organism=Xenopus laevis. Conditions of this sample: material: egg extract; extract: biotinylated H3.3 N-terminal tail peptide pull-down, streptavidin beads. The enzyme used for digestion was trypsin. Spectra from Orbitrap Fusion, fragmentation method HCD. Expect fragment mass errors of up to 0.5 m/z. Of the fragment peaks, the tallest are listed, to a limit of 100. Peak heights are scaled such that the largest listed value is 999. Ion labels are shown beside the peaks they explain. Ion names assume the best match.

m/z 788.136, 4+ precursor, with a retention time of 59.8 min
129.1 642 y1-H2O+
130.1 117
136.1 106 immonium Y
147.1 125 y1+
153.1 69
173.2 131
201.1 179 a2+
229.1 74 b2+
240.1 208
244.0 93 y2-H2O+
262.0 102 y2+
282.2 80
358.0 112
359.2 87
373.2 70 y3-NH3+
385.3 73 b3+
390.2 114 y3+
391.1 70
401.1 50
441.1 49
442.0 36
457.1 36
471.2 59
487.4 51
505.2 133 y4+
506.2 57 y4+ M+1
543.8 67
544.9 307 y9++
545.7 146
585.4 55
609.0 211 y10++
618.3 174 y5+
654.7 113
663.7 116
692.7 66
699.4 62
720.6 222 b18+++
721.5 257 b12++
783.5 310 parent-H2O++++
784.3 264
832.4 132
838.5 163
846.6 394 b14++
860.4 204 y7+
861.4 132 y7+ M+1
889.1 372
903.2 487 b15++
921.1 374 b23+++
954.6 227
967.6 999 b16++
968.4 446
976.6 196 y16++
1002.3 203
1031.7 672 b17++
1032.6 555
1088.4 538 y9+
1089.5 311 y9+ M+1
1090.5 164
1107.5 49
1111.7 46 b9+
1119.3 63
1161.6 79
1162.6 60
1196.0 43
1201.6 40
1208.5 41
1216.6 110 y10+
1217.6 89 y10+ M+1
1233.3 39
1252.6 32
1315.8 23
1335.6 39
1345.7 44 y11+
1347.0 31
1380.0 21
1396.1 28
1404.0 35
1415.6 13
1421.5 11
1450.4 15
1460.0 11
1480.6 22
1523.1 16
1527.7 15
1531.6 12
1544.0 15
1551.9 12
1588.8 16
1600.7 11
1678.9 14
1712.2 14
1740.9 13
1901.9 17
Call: EVRPNIMDRSNEYSIEKPMEILDQDK
Confidence: almost certain, 98%
Mods: none
Elemental formula: C133H217N37O47S2
Monoisotopic mass: 3148.5169 Da
Bond coverage: 16 of 25
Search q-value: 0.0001
Precursor neutral mass: 3148.515 Da
Order not shown by the fragments: E1-V2, P4-R9, N11-E12, Y13-S14, E20-I21